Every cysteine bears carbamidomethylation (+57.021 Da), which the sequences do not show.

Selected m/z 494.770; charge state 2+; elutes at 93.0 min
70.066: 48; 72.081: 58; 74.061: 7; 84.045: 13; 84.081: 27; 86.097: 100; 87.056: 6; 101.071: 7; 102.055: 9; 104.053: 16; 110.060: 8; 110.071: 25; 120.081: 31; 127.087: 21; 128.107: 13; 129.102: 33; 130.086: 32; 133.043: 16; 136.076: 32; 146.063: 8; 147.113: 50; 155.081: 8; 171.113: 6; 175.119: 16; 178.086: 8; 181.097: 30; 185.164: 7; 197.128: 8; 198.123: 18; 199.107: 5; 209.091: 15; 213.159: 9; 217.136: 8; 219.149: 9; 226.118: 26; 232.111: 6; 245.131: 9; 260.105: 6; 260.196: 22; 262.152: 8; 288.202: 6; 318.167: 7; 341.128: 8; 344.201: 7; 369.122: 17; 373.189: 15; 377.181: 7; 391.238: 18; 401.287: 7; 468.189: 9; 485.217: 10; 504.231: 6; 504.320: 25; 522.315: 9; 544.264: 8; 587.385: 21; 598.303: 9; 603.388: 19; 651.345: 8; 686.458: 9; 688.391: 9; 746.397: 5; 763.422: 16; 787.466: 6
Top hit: [Delta:H(2)C(2)]-QACVLMIK
Match confidence: 85%
Intensity explained: 63%; Backbone bonds with an ion: 7 of 7; Measured neutral mass: 987.525 Da; Order not shown by the fragments: none
Ion assignments:
147.11,y1
260.20,y2
391.24,y3
504.32,y4
603.39,y5
763.42,y6
155.08,b1
226.12,b2
485.22,b4
598.30,b5
129.10,y1-18
130.09,y1-17
746.40,y6-17
209.09,b2-17
369.12,b3-17
468.19,b4-17
127.09,a1
198.12,a2
185.16,internal VL-28
213.16,internal VL
217.14,internal LM-28
232.11,internal CV-28
245.13,internal LM
260.11,internal CV
344.20,internal VLM
373.19,internal CVL
504.23,internal CVLM
72.08,imm. V
84.05,imm. Q-17
84.08,imm. K-17
86.10,imm. L/I
101.07,imm. Q
104.05,imm. M
133.04,imm. C(cam)

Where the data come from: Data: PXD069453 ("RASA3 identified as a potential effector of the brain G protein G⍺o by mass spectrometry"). Source organism: Mus musculus. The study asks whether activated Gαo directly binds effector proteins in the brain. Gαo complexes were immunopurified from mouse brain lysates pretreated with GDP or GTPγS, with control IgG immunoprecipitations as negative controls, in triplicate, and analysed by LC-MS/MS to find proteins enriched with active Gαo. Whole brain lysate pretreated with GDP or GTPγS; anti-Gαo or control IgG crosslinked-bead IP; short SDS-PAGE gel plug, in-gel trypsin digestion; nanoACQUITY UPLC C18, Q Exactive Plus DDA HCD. Experimental condition: material: whole brain lysate immunoprecipitate; treatment: anti-Gαo IP, GDP; dose: 100 µM nucleotide; extract: gel plug in-gel tryptic digest. For digestion, trypsin was used. MS/MS acquired on Q Exactive Plus.